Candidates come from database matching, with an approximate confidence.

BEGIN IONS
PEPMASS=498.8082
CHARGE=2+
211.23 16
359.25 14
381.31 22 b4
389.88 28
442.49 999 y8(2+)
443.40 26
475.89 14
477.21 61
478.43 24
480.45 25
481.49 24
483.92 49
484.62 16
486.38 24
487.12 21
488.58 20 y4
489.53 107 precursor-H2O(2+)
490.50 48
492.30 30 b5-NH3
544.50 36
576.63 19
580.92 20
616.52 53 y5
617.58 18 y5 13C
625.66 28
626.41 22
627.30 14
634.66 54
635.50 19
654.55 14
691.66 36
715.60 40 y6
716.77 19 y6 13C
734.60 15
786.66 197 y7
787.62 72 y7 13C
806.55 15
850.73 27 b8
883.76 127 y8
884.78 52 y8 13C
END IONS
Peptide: IPAVQEIVK
Estimated probability: 99%
Mods: none | Chemical formula: C46H81N11O13 | Calculated monoisotopic mass: 995.6015 Da | Mass error: +0.3 ppm | Bond coverage: 6 of 8 | Observed mass: 995.602 Da | Order taken from the database: E6-V8

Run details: Origin (species): Selaginella moellendorffii. Sample details: run type: fraction series; material: green tissue; extract: native protein extract, size exclusion chromatography; fraction: SEC fraction 12. The digesting enzyme was trypsin. Note that the instrument was Orbitrap Fusion Lumos. Fragment m/z values are accurate only to about 0.5.